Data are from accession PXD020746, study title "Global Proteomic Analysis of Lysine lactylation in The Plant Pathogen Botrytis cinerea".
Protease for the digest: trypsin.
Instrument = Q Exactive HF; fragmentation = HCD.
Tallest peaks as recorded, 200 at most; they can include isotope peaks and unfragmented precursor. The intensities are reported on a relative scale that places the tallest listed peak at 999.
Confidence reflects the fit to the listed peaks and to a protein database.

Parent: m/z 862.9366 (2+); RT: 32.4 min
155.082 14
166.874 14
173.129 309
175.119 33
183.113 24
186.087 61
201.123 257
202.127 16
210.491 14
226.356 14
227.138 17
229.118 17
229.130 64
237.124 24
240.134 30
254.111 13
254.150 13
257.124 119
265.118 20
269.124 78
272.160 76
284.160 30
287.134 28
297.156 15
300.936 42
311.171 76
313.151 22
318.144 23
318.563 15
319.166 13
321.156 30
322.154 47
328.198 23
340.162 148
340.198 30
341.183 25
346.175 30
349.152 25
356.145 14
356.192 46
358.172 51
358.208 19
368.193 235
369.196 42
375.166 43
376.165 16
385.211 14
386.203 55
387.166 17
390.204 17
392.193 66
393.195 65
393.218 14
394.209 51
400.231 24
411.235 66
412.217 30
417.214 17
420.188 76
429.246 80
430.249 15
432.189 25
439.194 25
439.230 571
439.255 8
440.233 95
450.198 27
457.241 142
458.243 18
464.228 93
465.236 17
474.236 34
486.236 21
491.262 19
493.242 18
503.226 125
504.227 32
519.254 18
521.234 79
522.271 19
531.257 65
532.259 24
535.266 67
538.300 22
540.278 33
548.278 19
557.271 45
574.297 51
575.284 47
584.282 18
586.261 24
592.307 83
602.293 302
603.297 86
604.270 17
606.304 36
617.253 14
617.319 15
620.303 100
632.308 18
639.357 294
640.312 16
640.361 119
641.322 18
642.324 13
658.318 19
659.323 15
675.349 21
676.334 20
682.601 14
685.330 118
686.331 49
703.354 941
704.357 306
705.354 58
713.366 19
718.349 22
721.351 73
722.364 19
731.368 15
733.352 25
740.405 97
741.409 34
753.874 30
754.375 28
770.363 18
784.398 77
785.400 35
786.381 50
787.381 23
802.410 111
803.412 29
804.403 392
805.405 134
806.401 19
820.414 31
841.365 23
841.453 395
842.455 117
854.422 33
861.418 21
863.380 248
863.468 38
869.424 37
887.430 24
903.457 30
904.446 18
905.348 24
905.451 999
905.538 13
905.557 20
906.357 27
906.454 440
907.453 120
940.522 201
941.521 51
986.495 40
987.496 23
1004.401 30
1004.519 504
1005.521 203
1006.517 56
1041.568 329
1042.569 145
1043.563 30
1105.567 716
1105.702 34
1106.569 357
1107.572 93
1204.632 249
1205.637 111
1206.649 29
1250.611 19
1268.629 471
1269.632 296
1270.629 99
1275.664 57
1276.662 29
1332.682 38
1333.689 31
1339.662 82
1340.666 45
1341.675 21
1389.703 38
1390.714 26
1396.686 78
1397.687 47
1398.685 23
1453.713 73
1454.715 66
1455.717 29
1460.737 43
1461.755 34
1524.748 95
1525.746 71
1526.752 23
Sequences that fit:
1) TVAGGAYTVTTPAAAAM(ox)R	confident
Theoretical neutral mass: 1723.8563 Da
Error: +1.3 ppm
Backbone bonds with an ion: 16 of 17
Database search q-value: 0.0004
Peak labels:
  173.129 a2
  175.119 y1
  183.113 b2-H2O
  186.087 AGG internal
  201.123 b2
  202.127 b2 isotope
  237.124 YT-CO internal
  240.134 PAA internal
  254.150 b3-H2O
  257.124 AGGA internal
  265.118 YT internal
  272.160 b3
  311.171 b4-H2O
  322.154 y2
  341.183 TPAA internal
  349.152 GGAY internal
  358.208 a5
  368.193 b5-H2O
  369.196 b5-H2O isotope
  376.165 y3-NH3
  386.203 b5
  400.231 y4-CH4SO
  429.246 a6
  430.249 a6 isotope
  439.230 b6-H2O
  440.233 b6-H2O isotope
  457.241 b6
  458.243 b6 isotope
  464.228 y4
  465.236 YTVT internal
  535.266 y5
  592.307 a7
  602.293 b7-H2O
  603.297 b7-H2O isotope
  606.304 y6
  620.303 b7
  639.357 y7-CH4SO
  640.361 y7-CH4SO isotope
  703.354 y7
  704.357 y7 isotope
  705.354 y7 2nd isotope
  718.349 y15-H2O²⁺
  721.351 b8
  740.405 y8-CH4SO
  741.409 y8-CH4SO isotope
  753.874 y16-H2O²⁺
  754.375 y16-H2O²⁺ isotope
  802.410 b9-H2O
  803.412 b9-H2O isotope
  804.403 y8
  805.405 y8 isotope
  820.414 b9
  841.453 y9-CH4SO
  842.455 y9-CH4SO isotope
  854.422 precursor-NH3²⁺
  903.457 b10-H2O
  905.451 y9
  940.522 y10-CH4SO
  941.521 y10-CH4SO isotope
  1004.519 y10
  1005.521 y10 isotope
  1006.517 y10 2nd isotope
  1041.568 y11-CH4SO
  1042.569 y11-CH4SO isotope
  1043.563 y11-CH4SO 2nd isotope
  1105.567 y11
  1106.569 y11 isotope
  1107.572 y11 2nd isotope
  1204.632 y12-CH4SO
  1205.637 y12-CH4SO isotope
  1206.649 y12-CH4SO 2nd isotope
  1250.611 y12-H2O
  1268.629 y12
  1269.632 y12 isotope
  1270.629 y12 2nd isotope
  1275.664 y13-CH4SO
  1276.662 y13-CH4SO isotope
  1332.682 b15
  1333.689 b15 isotope
  1339.662 y13
  1340.666 y13 isotope
  1341.675 y13 2nd isotope
  1389.703 y15-CH4SO
  1390.714 y15-CH4SO isotope
  1396.686 y14
  1397.687 y14 isotope
  1398.685 y14 2nd isotope
  1453.713 y15
  1454.715 y15 isotope
  1455.717 y15 2nd isotope
  1524.748 y16
  1525.746 y16 isotope
  1526.752 y16 2nd isotope